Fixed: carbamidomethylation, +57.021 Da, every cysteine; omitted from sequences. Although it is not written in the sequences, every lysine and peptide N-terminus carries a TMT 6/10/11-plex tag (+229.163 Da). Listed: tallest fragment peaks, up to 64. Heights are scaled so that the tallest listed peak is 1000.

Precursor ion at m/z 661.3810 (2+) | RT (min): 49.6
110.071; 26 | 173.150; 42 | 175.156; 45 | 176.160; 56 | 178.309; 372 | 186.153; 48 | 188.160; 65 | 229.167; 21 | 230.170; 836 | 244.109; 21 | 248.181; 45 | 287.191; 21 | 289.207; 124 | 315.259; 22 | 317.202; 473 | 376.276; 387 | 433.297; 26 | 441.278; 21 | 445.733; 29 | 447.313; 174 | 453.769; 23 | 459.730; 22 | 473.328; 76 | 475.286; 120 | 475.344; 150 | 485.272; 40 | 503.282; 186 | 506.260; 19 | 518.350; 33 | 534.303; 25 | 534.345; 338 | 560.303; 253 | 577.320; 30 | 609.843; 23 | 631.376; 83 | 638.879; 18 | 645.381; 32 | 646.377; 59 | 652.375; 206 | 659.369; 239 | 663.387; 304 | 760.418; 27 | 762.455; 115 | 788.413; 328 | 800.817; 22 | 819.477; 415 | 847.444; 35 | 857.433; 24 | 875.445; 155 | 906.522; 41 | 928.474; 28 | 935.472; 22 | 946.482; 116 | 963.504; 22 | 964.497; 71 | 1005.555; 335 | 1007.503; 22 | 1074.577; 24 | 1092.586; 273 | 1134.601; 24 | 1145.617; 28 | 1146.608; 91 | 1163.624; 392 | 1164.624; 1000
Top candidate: SWGVESAK - very strong
Modified residues: only the fixed ones | Matched intensity: 61% | Cleavages seen: 7 of 7 | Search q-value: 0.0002 | Residues the ladder does not order: none
Fragment assignments: 230.170 cleaved tag, 244.109 internal WG, 289.207 a1, 317.202 b1, 376.276 y1, 447.313 y2, 475.286 a2, 485.272 b2-H2O, 503.282 b2, 534.345 y3, 560.303 b3, 631.376 a4, 645.381 y4-H2O, 652.375 p-H2O 2+, 659.369 b4, 663.387 y4, 760.418 a5, 762.455 y5, 788.413 b5, 819.477 y6, 857.433 b6-H2O, 875.445 b6, 928.474 b7-H2O, 946.482 b7, 1005.555 y7

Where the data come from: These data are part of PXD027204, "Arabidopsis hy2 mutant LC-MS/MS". The material is from Arabidopsis thaliana. Sample details: strain: Col-4; material: seedlings; genotype: wild type; medium: half-strength Murashige and Skoog, 1% sucrose, agar; fraction: 5. The protein sample was treated with trypsin for digestion. MS2 spectra: HCD, acquired on Orbitrap Fusion Lumos.